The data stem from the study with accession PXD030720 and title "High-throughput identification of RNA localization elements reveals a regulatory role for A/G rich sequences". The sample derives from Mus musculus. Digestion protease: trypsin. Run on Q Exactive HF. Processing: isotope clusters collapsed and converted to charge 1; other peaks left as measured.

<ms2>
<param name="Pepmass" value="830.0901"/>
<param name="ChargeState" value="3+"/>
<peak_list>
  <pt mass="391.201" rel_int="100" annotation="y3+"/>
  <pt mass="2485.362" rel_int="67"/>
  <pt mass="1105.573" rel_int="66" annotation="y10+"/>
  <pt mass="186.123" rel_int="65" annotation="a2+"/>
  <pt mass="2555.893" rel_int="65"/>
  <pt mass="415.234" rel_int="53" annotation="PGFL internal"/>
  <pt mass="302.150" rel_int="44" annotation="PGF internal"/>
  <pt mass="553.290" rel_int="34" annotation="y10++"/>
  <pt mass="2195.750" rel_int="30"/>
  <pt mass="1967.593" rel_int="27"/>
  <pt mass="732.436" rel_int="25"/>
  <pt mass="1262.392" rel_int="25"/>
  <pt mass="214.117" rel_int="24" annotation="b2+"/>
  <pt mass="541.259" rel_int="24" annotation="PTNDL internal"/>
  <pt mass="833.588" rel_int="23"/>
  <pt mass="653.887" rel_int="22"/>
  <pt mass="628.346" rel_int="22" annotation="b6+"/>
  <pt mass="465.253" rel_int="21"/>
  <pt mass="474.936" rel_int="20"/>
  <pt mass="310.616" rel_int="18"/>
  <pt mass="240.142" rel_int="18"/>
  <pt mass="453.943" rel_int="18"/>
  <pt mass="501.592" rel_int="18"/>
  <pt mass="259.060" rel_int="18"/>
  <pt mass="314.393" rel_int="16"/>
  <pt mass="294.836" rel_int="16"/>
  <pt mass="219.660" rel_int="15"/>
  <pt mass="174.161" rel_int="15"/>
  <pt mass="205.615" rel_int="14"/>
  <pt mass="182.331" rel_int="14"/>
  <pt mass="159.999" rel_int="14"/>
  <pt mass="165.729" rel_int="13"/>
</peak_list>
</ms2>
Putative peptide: NVPGFLPTNDLSQPTGFLAQPM(+15.99)K (tentative, 60%); or something unlisted (tentative, 40%)
Observed mass: 2487.248 Da